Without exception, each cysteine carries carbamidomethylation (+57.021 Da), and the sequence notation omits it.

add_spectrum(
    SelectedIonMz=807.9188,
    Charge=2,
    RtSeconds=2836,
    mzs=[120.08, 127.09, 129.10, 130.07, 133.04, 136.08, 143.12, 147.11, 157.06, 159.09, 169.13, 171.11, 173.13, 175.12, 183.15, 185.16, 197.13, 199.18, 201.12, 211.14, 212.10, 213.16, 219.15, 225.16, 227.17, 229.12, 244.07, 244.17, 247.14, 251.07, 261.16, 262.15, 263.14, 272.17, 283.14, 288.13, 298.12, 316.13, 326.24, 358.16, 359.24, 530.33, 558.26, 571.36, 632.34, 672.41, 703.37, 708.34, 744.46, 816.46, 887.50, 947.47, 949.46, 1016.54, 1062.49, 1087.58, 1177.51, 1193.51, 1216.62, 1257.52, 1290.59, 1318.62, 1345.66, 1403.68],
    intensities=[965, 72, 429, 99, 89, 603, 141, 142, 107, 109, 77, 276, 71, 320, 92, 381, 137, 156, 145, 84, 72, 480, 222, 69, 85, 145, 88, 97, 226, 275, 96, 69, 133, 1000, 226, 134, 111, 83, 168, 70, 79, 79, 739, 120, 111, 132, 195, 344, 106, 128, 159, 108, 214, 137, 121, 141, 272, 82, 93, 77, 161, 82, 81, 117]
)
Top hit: VAVEEAEALAASN[+0.9840]LAR
Reliability: strong, 95%
PTMs: deamidation on N13
Molecular formula: C68H115N19O26
Matched intensity: 15%
Backbone bonds with an ion: 11 of 15
Neutral mass: 1613.823 Da
Fragment ions: 175.12 -> y1, 171.11 -> b2, 703.37 -> y7, 887.50 -> y9, 143.12 -> a2, 1087.58 -> y11, 1016.54 -> y10, 816.46 -> y8, 632.34 -> y6, 1216.62 -> y12, 1345.66 -> y13, 359.24 -> y3

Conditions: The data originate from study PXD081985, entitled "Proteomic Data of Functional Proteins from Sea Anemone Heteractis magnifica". Sample details: organism: Heteractis magnifica; material: tentacle tissue. The peptides result from digestion with trypsin. MS instrument: Q Exactive | fragmentation: HCD.